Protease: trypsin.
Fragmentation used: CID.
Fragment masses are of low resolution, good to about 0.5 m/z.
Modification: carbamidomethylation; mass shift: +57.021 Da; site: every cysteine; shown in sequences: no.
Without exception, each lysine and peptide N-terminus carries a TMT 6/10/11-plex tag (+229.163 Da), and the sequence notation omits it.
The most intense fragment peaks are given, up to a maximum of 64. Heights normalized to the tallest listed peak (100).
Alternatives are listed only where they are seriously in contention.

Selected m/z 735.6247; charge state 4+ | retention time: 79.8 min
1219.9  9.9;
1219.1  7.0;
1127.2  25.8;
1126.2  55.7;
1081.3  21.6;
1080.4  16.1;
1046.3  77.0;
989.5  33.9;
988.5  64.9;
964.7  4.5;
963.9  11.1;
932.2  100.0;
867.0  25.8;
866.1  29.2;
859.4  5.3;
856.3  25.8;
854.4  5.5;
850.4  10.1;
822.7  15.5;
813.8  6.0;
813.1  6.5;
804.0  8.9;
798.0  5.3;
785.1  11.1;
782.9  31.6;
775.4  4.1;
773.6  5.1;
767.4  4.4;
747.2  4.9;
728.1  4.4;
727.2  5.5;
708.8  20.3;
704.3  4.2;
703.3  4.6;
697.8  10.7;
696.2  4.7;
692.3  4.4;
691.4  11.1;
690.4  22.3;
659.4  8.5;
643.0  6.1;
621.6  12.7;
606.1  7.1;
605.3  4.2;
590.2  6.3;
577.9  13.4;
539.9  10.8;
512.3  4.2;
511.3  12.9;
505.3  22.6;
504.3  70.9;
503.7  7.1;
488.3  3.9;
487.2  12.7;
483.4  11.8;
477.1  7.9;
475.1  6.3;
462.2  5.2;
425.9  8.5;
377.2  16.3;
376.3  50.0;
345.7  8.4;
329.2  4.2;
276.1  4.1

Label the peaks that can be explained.
y3^2 345.7, y1 376.3, y1 isotope 377.2, y4^2 425.9, a3 or y5^2 483.4, y2-NH3 487.2, y2-NH3 isotope 488.3, y2 504.3, y2 isotope 505.3, b3 511.3, b3 isotope 512.3, y6^2 539.9, y7^2 605.3, y3 690.4, y3 isotope 691.4, y15^3 696.2, y4 850.4, b6 854.4, b14^2 866.1, y14^2 963.9, b16^2 988.5

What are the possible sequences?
{"LPAPMDCPAGLHQLMLDCWQK": "almost certain, 99%"}

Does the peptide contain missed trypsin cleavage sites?
No missed cleavages.

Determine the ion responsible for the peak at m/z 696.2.
m/z 696.2: y15^3, the last 15 residues (CPAGLHQLMLDCWQK), charge 3+.

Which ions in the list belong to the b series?
b3, b6, b14 and b16.